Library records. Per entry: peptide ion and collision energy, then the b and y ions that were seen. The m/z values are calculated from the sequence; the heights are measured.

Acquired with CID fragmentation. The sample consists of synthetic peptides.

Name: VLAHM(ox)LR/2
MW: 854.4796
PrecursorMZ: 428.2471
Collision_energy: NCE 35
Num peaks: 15
175.119 56 y1
211.132 6 b4^2+
213.160 290 b2
284.197 51 b3
286.652 173 y4^2+
288.203 82 y2
322.171 833 y5^2+
341.191 56 b6^2+
378.713 578 y6^2+
435.238 140 y3
568.291 128 b5
572.297 380 y4
643.334 999 y5
681.375 54 b6
756.419 29 y6

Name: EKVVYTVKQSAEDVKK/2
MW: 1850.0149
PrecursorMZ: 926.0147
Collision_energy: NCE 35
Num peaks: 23
374.276 153 y3
456.282 150 b4
474.282 97 b8^2+
489.303 388 y4
619.345 82 b5
698.378 345 y12^2+
720.393 225 b6
747.912 841 y13^2+
776.415 548 y7
797.446 637 y14^2+
819.461 333 b7
852.962 999 b15^2+
861.493 705 y15^2+
904.473 321 y8
1032.568 785 y9
1131.637 569 y10
1162.647 88 b10
1362.726 263 b12
1395.748 363 y12
1477.753 426 b13
1494.816 401 y13
1576.822 229 b14
1593.885 97 y14

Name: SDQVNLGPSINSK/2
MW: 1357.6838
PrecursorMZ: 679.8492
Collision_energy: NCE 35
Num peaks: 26
203.066 4 b2
234.145 27 y2
323.182 1 y6^2+
331.125 95 b3
348.188 137 y3
408.235 2 y8^2+
430.193 132 b4
461.272 35 y4
465.256 2 y9^2+
514.790 2 y10^2+
544.236 74 b5
548.304 13 y5
578.820 117 y11^2+
645.357 355 y6
657.320 470 b6
702.378 999 y7
714.342 78 b7
811.394 4 b8
815.462 222 y8
898.427 15 b9
929.505 417 y9
1011.511 90 b10
1028.573 114 y10
1125.553 41 b11
1156.632 6 y11
1212.585 25 b12

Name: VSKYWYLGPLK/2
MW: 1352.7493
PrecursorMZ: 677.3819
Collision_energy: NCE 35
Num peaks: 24
260.197 8 y2
264.181 1 y5^2+
315.203 88 b3
357.250 69 y3
414.208 264 b6^2+
414.271 264 y4
478.266 336 b4
499.261 3 b8^2+
520.284 4 y8^2+
527.355 164 y5
584.332 829 y9^2+
604.329 7 b10^2+
627.848 519 y10^2+
664.345 91 b5
690.419 290 y6
827.409 71 b6
876.498 846 y7
940.493 179 b7
997.514 59 b8
1039.561 999 y8
1094.567 6 b9
1167.656 81 y9
1207.651 86 b10
1254.688 19 y10

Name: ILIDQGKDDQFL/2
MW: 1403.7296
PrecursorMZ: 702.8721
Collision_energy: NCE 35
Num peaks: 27
227.175 42 b2
279.170 48 y2
340.259 51 b3
383.193 35 y6^2+
407.229 45 y3
442.248 41 b8^2+
455.286 48 b4
499.761 33 b9^2+
522.256 65 y4
533.246 24 y9^2+
583.345 94 b5
589.788 302 y10^2+
637.283 999 y5
637.325 999 b11^2+
640.366 208 b6
646.330 334 y11^2+
765.378 25 y6
768.461 34 b7
822.399 83 y7
883.488 79 b8
950.458 55 y8
998.515 36 b9
1065.485 103 y9
1126.574 141 b10
1178.569 62 y10
1273.642 28 b11
1291.653 12 y11

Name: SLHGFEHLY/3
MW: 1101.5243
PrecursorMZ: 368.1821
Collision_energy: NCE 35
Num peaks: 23
169.595 8 b3^2+
182.081 405 y1
198.106 8 b4^2+
201.123 61 b2
216.616 1 y3^2+
271.640 99 b5^2+
281.137 11 y4^2+
295.165 236 y2
336.161 19 b6^2+
338.182 63 b3
354.671 216 y5^2+
383.182 29 y6^2+
404.690 909 b7^2+
432.224 65 y3
451.711 490 y7^2+
461.233 999 b8^2+
508.253 747 y8^2+
542.272 16 b5
561.267 178 y4
671.315 17 b6
708.335 20 y5
765.357 36 y6
808.374 70 b7

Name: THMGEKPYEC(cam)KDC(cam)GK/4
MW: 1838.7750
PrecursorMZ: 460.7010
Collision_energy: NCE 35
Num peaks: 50
147.113 9 y1
182.586 1 y3^2+
185.581 2 b3^2+
203.100 3 y5^3+
204.134 30 y2
239.114 338 b2
240.100 93 y4^2+
256.444 2 y6^3+
261.127 33 b7^3+
278.613 5 b5^2+
299.458 2 y7^3+
304.147 12 y5^2+
315.481 4 b8^3+
358.496 3 b9^3+
364.165 185 y3
370.154 126 b3
391.187 32 b7^2+
411.839 7 b10^3+
427.176 52 b4
454.537 5 b11^3+
471.876 8 y11^3+
472.718 25 b8^2+
479.192 136 y4
530.215 171 y8^2+
534.563 653 y13^3+
537.240 249 b9^2+
546.223 36 b13^3+
556.218 226 b5
565.230 73 b14^3+
578.742 999 y9^2+
580.250 285 y14^3+
607.287 37 y5
617.255 26 b10^2+
642.789 57 y10^2+
681.302 25 b11^2+
684.313 78 b6
707.310 24 y11^2+
735.821 193 y12^2+
738.816 14 b12^2+
767.317 34 y6
781.366 2 b7
801.341 10 y13^2+
847.342 2 b14^2+
896.360 30 y7
944.429 1 b8
1059.423 7 y8
1073.472 1 b9
1156.476 6 y9
1233.503 1 b10
1284.571 1 y10

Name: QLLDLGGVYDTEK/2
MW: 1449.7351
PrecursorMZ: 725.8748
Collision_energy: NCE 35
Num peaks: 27
242.150 37 b2
276.155 5 y2
355.234 59 b3
377.203 48 y3
406.195 7 y7^2+
470.261 67 b4
491.248 6 y9^2+
492.230 122 y4
548.761 20 y10^2+
583.345 103 b5
605.304 72 y11^2+
640.366 47 b6
655.293 318 y5
661.846 31 y12^2+
697.388 171 b7
754.362 68 y6
796.456 59 b8
811.383 259 y7
868.405 999 y8
959.520 33 b9
981.489 254 y9
1074.547 27 b10
1096.516 277 y10
1175.594 6 b11
1209.600 235 y11
1304.637 20 b12
1322.684 8 y12